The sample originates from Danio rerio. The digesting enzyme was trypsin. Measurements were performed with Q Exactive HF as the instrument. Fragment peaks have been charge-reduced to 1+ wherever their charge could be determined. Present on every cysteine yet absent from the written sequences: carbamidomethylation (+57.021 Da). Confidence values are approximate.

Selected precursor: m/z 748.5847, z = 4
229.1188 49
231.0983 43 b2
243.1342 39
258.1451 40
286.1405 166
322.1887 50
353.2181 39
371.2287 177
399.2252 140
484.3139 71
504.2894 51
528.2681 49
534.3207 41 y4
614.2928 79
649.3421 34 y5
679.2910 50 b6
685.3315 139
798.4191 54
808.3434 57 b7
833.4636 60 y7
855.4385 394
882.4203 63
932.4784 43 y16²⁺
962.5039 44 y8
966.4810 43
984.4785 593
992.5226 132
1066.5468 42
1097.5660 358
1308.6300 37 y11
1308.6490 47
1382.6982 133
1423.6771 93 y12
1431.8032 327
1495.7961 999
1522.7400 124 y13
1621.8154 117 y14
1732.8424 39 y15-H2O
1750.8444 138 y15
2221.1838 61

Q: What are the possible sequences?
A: TEYGDLECCIEVVDSMQEAIDHIHK, firm, 99%